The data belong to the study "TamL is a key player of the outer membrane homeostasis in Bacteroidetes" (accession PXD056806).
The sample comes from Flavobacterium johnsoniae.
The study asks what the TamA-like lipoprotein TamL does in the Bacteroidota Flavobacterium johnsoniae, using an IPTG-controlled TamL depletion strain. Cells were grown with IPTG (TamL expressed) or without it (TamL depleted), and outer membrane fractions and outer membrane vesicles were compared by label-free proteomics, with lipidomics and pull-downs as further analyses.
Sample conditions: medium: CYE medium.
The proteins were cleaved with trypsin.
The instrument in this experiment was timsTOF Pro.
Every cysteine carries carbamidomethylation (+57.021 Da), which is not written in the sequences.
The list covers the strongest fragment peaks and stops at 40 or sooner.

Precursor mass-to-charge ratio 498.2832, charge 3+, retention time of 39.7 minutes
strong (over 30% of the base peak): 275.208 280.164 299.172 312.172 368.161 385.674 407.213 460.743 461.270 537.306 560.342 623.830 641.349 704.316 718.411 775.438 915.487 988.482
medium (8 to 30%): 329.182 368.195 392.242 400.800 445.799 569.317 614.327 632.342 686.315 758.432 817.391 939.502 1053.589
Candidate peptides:
#1 IVQTLYNTVADKK (confidence 0.90)
PTMs: none
Monoisotopic mass: 1491.8297 Da
Precursor mass error: -1.3 ppm
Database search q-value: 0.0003
Observed mass: 1491.828 Da
Residues the ladder does not order: I1-Y6, N7-T8, A10-D11
Matched peaks: y2 = 275.208, b6 = 718.411, y8-H2O²⁺ = 460.743, y5 = 560.342, y7 = 775.438, b8-H2O = 915.487, y4 = 461.270, int(VQT) = 329.182, y11-NH3²⁺ = 632.342